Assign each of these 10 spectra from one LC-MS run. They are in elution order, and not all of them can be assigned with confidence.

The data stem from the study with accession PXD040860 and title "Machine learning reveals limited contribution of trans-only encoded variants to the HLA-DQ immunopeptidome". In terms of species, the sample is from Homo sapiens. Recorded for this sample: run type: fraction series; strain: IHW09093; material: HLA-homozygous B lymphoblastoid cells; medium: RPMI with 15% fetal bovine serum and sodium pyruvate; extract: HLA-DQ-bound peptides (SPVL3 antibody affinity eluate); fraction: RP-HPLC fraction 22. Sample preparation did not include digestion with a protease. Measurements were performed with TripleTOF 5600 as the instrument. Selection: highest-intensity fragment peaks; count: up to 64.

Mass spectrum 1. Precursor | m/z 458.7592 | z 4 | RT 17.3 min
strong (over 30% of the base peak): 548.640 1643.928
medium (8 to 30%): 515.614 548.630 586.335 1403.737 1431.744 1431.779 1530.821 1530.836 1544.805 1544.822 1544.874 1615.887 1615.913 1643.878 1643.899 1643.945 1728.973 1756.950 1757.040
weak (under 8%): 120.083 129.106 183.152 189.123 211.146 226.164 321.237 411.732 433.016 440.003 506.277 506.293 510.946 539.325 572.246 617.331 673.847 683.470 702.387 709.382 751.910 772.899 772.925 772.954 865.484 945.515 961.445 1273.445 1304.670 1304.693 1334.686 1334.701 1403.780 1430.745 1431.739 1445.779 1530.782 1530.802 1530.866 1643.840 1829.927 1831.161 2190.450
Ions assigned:
  189.123 y2 +IG
  226.164 b2 +KP
  1445.779 b12
  1544.822 b13 +V
  772.925 b13 2+
  1643.899 b14 +V
  1756.950 b15 +I
  321.237 b3-H2O
  1615.913 a14
  1728.973 a15
  120.083 imm. F
Matches: {"KPILFFWQNSPSVVIG": "long shot, 35%"}
Observed mass: 1831.008 Da

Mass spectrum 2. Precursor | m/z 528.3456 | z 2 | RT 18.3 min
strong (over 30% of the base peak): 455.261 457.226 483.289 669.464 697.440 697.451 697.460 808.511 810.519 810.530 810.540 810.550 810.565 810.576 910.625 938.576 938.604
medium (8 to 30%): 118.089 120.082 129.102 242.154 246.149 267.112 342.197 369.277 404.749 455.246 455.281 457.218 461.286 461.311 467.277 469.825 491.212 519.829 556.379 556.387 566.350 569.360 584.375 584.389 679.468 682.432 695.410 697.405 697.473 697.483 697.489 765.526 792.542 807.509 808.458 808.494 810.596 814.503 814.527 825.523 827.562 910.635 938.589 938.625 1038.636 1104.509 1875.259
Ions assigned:
  118.089 y1 +V
  246.149 y2 +Q
  814.503 y7
  584.375 b5
  697.460 b6 +L
  810.540 b7 +L
  938.604 b8 +Q
  342.197 y3-NH3
  455.281 y4-NH3
  792.542 b7-H2O
  461.286 b8-NH3 2+
  556.379 a5
  669.464 a6
  519.829 precursor-NH3 2+
Matches: {"KLKDVLLQV": "very likely, 90%"}
From protein: Myosin-9 (MYH9, P35579)
Observed mass: 1054.677 Da
Order not shown by the fragments: K1-L2, K3-V5

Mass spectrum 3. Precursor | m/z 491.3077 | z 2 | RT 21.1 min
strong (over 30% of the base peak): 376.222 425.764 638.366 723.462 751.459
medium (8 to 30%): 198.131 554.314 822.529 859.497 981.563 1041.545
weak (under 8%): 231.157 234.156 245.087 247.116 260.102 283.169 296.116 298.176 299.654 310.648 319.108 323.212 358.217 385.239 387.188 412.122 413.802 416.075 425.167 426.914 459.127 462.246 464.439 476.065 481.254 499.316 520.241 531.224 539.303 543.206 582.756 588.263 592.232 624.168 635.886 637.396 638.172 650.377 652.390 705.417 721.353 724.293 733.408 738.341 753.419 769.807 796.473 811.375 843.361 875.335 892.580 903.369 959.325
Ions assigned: none
Matches: no reliable match
Observed mass: 980.601 Da

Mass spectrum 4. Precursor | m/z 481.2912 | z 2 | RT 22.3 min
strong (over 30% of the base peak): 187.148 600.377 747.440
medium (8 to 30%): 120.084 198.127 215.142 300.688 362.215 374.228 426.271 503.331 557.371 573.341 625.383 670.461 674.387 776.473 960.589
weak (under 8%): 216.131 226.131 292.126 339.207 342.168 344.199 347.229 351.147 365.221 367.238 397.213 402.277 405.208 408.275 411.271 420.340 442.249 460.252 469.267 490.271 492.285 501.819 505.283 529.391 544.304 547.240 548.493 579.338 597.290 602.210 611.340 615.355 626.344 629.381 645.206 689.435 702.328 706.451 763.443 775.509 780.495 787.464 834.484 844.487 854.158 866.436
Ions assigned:
  503.331 y5
  600.377 y6 +P
  300.688 y6 2+
  747.440 y7 +F
  374.228 y7 2+
  215.142 b2 +TL
  362.215 b3 +F
  674.387 b6 +PSK
  787.464 b7 +I
  844.487 b8 +G
  365.221 y7-H2O 2+
  344.199 b3-H2O
  187.148 a2
  198.127 int. SK-H2O
  216.131 int. SK
  426.271 int. PSKI
  460.252 int. FPSK
Matches: {"TLFPSKIGV": "very likely, 90%"}
Observed mass: 960.568 Da
Order not shown by the fragments: T1-L2, S5-K6

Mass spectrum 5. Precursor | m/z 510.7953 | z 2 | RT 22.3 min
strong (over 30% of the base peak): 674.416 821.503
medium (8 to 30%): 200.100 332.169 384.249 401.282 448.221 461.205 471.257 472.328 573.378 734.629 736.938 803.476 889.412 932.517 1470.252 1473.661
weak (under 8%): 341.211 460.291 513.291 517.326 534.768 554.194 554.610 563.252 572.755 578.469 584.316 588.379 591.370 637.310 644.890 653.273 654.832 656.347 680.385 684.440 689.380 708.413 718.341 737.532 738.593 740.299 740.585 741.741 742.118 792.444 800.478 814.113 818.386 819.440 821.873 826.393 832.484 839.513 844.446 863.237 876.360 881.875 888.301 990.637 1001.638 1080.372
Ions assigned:
  401.282 y3 +LRL
  472.328 y4 +A
  573.378 y5 +T
  674.416 y6 +T
  821.503 y7 +F
  200.100 b2 +AQ
  448.221 b4 +FT
  384.249 y3-NH3
  803.476 y7-H2O
  932.517 y8-NH3
Matches: {"AQFTTALRL": "very likely, 95%"}
From protein: MAU2 chromatid cohesion factor homolog (MAU2, Q9Y6X3)
Observed mass: 1019.576 Da
Order not shown by the fragments: A1-Q2, L7-L9

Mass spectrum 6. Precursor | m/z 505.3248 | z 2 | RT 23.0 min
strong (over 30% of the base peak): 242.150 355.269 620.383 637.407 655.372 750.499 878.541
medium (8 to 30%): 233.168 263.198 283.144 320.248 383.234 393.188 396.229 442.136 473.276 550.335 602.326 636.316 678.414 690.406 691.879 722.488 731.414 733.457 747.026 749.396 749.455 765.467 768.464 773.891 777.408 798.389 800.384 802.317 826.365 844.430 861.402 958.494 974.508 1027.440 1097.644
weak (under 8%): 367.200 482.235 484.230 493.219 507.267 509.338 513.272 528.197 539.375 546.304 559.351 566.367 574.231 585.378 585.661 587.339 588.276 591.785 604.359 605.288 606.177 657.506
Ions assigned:
  655.372 y6
  768.464 y7 +I
  355.269 b3 +KLI
  566.367 b5 +PN
  637.407 b6 +A
  750.499 b7 +I
  878.541 b8 +Q
  242.150 y2-H2O
  620.383 b6-NH3
  733.457 b7-NH3
  722.488 a7
  283.144 int. PNA
  396.229 int. IPNA
Matches: {"KLIPNAIQI": "very likely, 95%"}
From protein: Protein Aster-A (GRAMD1A, Q96CP6)
Observed mass: 1008.635 Da
Order not shown by the fragments: K1-L2, P4-N5

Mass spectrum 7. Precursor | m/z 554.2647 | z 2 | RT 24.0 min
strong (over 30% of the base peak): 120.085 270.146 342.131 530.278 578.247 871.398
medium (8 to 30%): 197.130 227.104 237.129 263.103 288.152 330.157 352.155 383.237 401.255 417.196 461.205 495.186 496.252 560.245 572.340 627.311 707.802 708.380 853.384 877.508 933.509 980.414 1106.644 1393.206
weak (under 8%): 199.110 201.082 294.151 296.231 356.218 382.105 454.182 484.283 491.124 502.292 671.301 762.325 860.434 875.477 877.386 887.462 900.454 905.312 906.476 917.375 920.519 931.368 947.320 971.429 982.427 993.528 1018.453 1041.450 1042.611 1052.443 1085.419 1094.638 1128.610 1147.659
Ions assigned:
  237.129 y2 +FA
  352.155 y3 +D
  578.247 y5 +PE
  288.152 b3 +ISS
  401.255 b4 +L
  530.278 b5 +E
  627.311 b6 +P
  871.398 b8 +ED
  1018.453 b9 +F
  560.245 y5-H2O
  270.146 b3-H2O
  383.237 b4-H2O
  853.384 b8-H2O
  199.110 int. EP-CO
  227.104 int. EP
  263.103 int. DF
  342.131 int. PED
  417.196 int. SSLE
Matches: {"ISSLEPEDFA": "near certain, 98%"}
Observed mass: 1106.515 Da
Order not shown by the fragments: I1-S3

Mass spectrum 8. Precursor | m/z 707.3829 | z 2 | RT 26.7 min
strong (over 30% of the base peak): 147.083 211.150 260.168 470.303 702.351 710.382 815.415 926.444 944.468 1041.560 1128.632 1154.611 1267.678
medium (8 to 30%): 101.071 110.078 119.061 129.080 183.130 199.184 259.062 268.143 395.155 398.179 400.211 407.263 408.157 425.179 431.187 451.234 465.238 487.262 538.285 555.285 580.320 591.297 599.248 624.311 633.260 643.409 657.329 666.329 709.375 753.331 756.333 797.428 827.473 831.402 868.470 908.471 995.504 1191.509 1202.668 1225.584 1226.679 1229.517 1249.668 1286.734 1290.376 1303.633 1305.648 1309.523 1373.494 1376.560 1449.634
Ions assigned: none
Matches: unknown
Observed mass: 1412.751 Da

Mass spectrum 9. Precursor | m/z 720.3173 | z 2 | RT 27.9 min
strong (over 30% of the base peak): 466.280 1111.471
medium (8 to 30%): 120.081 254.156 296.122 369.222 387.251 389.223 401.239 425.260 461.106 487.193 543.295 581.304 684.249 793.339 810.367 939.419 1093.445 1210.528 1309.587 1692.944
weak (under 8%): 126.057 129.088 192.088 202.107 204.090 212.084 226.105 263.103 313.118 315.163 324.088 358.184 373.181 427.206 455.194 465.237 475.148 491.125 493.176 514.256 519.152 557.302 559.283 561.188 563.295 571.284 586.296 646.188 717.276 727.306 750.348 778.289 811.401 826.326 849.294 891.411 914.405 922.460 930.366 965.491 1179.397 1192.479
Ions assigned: none
Matches: no peptide assigned
Observed mass: 1438.620 Da

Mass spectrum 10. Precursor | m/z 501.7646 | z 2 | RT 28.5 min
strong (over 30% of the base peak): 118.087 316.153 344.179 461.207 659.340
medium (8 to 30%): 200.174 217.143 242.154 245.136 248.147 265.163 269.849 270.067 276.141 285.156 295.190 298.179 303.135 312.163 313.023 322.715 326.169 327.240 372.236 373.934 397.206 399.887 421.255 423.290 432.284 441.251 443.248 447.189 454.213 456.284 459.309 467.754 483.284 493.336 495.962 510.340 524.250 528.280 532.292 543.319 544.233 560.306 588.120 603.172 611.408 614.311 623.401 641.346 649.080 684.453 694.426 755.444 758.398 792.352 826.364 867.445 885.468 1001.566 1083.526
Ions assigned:
  118.087 y1 +V
  344.179 y3 +PE
  443.248 y4 +V
  758.398 y7 +TDV
  245.136 b2 +MI
  461.207 b4 +TD
  659.340 b6 +VV
  885.468 b8 +PE
  326.169 y3-H2O
  641.346 b6-H2O
  867.445 b8-H2O
  217.143 a2
  316.153 int. TDV
Matches: {"MITDVVPEV": "likely, 80%"}
Observed mass: 1001.515 Da